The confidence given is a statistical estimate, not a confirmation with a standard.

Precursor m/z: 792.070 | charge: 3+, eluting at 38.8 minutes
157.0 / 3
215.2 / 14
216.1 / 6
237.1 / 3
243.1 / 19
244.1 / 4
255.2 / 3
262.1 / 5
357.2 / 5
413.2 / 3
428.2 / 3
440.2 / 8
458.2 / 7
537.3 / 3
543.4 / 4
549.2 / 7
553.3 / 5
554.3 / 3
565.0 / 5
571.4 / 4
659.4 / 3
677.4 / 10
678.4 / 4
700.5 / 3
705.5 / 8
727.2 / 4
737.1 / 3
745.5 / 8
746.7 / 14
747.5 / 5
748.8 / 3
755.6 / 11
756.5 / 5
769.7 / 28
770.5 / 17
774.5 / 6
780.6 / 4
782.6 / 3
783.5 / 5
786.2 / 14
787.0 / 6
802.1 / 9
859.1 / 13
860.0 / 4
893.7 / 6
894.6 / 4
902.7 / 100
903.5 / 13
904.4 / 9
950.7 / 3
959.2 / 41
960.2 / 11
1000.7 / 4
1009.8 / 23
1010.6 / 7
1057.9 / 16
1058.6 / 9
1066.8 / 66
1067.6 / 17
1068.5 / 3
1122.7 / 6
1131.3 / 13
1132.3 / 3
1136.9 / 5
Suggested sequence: LENTISNLRTQAENLQSAESR (99%)
PTMs: none; Chemical formula: C96H164N32O38; Matched intensity: 56%; Bonds covered: 11 of 20; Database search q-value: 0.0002; Taxon: Nitratidesulfovibrio vulgaris; Stretches of unproven order: R9-L15, S17-E19, S20-R21
Peak labels:
ion	m/z
y1-H2O	157.0
a2	215.2
b2	243.1
y2	262.1
b3	357.2
b4-H2O	440.2
b4	458.2
y5	549.2
b5	571.4
y6	677.4
y6 M+1	678.4
y13 2+	745.5
precursor-H2O 3+	786.2
y14 2+	802.1
y15 2+	859.1
y16 2+	902.7
y17 2+	959.2
y18 2+	1009.8
y19 2+	1066.8
y20 2+	1131.3

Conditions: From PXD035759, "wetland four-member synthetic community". Sample details: organism: Ruminiclostridium cellulolyticum + Desulfovibrio vulgaris + Methanospirillum hungatei + Methanosaeta concilii; strain: H10 + Hildenborough + JF-1 + GP6; material: cells (quad-culture cell pellet); medium: modified VM medium with 10 g/L cellulose. The peptides result from digestion with trypsin. Fragmentation by HCD; spectra measured on LTQ Orbitrap Elite. Fragment tolerance: 0.5 m/z.